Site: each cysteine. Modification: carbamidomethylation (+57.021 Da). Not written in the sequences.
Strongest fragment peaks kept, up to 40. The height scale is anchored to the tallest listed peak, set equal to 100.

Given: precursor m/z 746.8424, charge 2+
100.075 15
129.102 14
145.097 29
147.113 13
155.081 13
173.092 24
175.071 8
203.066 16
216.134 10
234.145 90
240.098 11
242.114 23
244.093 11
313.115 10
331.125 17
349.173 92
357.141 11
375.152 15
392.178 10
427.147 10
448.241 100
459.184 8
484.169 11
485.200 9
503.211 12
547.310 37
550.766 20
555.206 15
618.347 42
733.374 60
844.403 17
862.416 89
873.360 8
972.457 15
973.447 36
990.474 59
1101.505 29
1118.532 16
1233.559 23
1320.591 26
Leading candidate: ATSDQQEDAVVDSK
Certainty: almost certain, 99%
PTMs: none; Chemical formula: C59H97N17O28; Explained intensity: 93%; Bonds covered: 12 of 13; From protein: PGR5-like protein 1A (KIW84_025290, A0A9D4YIU0); Order not shown by the fragments: A1-T2
Labelled peaks:
* 147.113 = y1
* 234.145 = y2
* 349.173 = y3
* 448.241 = y4
* 547.310 = y5
* 618.347 = y6
* 733.374 = y7
* 862.416 = y8
* 990.474 = y9
* 1118.532 = y10
* 1233.559 = y11
* 1320.591 = y12
* 173.092 = b2
* 375.152 = b4
* 503.211 = b5
* 129.102 = y1-H2O
* 216.134 = y2-H2O
* 844.403 = y8-H2O
* 972.457 = y9-H2O
* 973.447 = y9-NH3
* 1101.505 = y10-NH3
* 550.766 = y10-H2O²⁺
* 155.081 = b2-H2O
* 242.114 = b3-H2O
* 357.141 = b4-H2O
* 485.200 = b5-H2O
* 145.097 = a2
* 175.071 = internal-SD-CO
* 203.066 = internal-SD
* 244.093 = internal-DQ
* 313.115 = internal-SDQ-H2O
* 331.125 = internal-SDQ
* 459.184 = internal-SDQQ

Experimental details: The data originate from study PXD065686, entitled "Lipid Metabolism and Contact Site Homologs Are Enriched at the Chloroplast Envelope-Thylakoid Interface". The specimen is from Lathyrus oleraceus. Sample details: material: chloroplast membrane fraction; extract: sucrose gradient membrane fraction, in-gel tryptic digest. Digestion: trypsin. Run on Orbitrap Eclipse.